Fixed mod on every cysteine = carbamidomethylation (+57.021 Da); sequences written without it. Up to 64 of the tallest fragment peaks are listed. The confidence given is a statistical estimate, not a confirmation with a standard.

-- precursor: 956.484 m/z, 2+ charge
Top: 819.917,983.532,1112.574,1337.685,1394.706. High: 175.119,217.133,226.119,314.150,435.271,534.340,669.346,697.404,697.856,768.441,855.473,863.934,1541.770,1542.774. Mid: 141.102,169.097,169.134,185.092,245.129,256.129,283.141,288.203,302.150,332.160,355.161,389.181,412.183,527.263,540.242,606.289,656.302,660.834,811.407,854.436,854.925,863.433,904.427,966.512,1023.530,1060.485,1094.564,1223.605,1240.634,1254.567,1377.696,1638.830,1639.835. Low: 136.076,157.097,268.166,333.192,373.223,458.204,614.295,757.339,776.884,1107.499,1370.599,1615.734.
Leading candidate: VSSPFGPQEQSAYVFIR
How sure: 0.99
PTMs: none; Molecular formula: C88H130N22O26; Monoisotopic mass: 1910.9527 Da; Matched intensity: 90%; Bond coverage: 15 of 16; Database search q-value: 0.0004; Source protein: Myomesin-3 (Myom3, A2ABU4); Position in protein: 348-364; Protein's organism: Mus musculus; Residues whose order the peaks leave open: V1-S2
Fragment annotation: 136.076: immonium Y, 157.097: int(SP-CO), 169.097: b2-H2O, 175.119: y1, 185.092: int(SP), 217.133: int(PF-CO), 226.119: int(PQ), 245.129: int(PF), 256.129: b3-H2O, 283.141: int(GPQ), 288.203: y2, 302.150: int(PFG), 314.150: int(SPF-H2O), 332.160: int(SPF), 355.161: int(PQE), 389.181: int(SPFG), 412.183: int(GPQE), 435.271: y3, 527.263: int(PFGPQ), 534.340: y4, 656.302: int(PFGPQE), 660.834: y11-NH3++, 669.346: y11++, 697.404: y5, 697.856: y12++, 768.441: y6, 811.407: y14-NH3++, 819.917: y14++, 854.436: y15-H2O++, 854.925: y15-NH3++, 855.473: y7, 863.433: y15++, 863.934: y15++ isotope, 966.512: y8-NH3, 983.532: y8, 1094.564: y9-H2O, 1112.574: y9, 1223.605: y10-NH3, 1240.634: y10, 1337.685: y11, 1394.706: y12, 1541.770: y13, 1542.774: y13 isotope, 1638.830: y14, 1639.835: y14 isotope
Probable second peptide in the scan: APVYSGSSPVSGYFVDFKEEDSGEWK/3 at m/z 956.44, with 268.166: b3, 333.192: y2, 606.289: y5, 1107.499: y9, 1254.567: y10, 1615.734: y13

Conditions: Sample origin: Mus musculus. Sample details: material: soleus muscle fiber sarcoplasm, laser-microdissected; extract: tryptic digest. Protease for the digest: trypsin. Acquisition was done on Q Exactive.